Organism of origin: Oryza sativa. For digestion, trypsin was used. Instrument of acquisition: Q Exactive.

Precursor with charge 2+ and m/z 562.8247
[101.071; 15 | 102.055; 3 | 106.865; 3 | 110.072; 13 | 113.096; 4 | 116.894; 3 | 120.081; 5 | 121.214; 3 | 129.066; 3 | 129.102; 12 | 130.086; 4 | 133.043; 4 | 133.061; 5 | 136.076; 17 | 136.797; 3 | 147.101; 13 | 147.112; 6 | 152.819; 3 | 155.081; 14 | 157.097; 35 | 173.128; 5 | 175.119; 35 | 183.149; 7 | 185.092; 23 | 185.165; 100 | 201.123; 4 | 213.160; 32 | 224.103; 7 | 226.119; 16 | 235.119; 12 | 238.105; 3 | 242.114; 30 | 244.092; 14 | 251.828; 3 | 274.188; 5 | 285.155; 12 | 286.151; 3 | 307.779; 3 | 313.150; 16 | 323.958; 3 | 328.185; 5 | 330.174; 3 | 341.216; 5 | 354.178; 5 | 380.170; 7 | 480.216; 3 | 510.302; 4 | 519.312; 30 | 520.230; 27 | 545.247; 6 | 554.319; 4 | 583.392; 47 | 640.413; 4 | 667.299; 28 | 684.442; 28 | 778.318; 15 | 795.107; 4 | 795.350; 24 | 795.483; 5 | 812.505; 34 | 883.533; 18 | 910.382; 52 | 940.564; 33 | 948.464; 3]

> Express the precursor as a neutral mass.
It is 1123.635 Da, since (m/z − 1.00728) × 2 gives that value.

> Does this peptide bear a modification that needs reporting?
No reportable modification.

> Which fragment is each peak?
- Q immonium, 101.071
- a2, 157.097
- y1, 175.119
- b2, 185.092
- b3-H2O, 224.103
- int. PGA, 226.119
- b3, 242.114
- y2, 274.188
- a4, 285.155
- b4, 313.150
- int. PGAQ, 354.178
- y10-H2O^2+, 510.302
- y10^2+, 519.312
- p-NH3^2+, 554.319
- y5, 583.392
- y6, 684.442
- y7-NH3, 795.483
- y7, 812.505
- y8, 883.533
- y9, 940.564

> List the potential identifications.
SPGAQTPVIVR (confidence 0.99)

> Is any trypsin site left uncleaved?
It has none.

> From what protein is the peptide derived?
Catalase isozyme A (CATA, Q0E4K1), residues 92 to 102.